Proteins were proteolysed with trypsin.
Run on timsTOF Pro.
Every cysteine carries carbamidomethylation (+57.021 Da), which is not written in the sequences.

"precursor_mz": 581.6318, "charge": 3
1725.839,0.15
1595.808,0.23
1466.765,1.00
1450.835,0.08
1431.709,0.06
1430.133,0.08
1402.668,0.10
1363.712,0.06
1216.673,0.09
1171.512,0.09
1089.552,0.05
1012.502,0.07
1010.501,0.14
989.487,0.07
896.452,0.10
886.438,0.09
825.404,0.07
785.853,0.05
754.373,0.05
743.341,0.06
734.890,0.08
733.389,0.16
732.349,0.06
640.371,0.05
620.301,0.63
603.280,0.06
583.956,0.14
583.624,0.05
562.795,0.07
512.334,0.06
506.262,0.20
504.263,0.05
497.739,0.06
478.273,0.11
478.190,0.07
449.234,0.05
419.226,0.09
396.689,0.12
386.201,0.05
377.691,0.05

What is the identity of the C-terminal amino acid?
Lysine [K].

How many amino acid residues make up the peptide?
Length: 16 residues.

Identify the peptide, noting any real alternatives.
FESYKVAANLNSGQSK
Probability: 0.99
Next best: -

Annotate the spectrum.
y14 = 1466.765 | y6 = 620.301 | y15 = 1595.808 | y5 = 506.262 | y7 = 733.389 | b9 = 1010.501 | b8 = 896.452 | y4 = 419.226 | y12 = 1216.673 | y10 = 989.487 | b7 = 825.404 | y6-NH3 = 603.280 | b6++ = 377.691 | b6 = 754.373

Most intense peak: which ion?
It is y14 at m/z 1466.765: the last 14 residues (SYKVAANLNSGQSK), charge 1+.

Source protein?
Outer membrane receptor for ferrienterochelin and colicins (SAMN05444388_103236, A0A1M5KW87), residues 494 to 509.